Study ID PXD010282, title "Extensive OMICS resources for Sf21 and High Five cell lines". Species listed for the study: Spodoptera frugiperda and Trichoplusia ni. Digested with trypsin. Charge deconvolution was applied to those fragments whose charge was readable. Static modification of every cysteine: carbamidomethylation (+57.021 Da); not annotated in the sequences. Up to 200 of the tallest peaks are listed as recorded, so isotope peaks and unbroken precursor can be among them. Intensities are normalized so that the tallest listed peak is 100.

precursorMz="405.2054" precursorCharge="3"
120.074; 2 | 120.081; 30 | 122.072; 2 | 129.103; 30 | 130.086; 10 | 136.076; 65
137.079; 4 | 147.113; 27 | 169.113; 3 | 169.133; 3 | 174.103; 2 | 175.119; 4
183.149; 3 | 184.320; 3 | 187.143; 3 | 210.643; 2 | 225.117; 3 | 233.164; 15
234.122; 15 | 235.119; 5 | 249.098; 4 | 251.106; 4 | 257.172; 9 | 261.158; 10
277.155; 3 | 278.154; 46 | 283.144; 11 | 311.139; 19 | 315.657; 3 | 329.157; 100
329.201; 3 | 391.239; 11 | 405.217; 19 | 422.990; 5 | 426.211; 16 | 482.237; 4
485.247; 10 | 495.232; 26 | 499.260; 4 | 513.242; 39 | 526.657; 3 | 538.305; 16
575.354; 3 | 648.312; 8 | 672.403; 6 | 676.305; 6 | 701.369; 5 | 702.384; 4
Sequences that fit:
1. RGDPSYFIMK | 99%
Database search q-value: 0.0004
Protein match: SUMO-activating enzyme subunit 1 (LOC113503216, A0A7E5WKQ0)
Residues: 229-238
Precursor neutral mass: 1212.594 Da
Order not shown by the fragments: R1-D3
Assignments:
120.081 → imm F
129.103 → y1-18
130.086 → y1-17
136.076 → imm Y
137.079 → imm Y isotope
147.113 → y1
233.164 → internal-FI-28
261.158 → internal-FI
278.154 → y2
283.144 → internal-YF-28
311.139 → internal-YF
329.157 → b3
391.239 → y3
426.211 → b4
485.247 → a5
495.232 → b5-18
513.242 → b5
538.305 → y4
648.312 → a6
676.305 → b6
701.369 → y5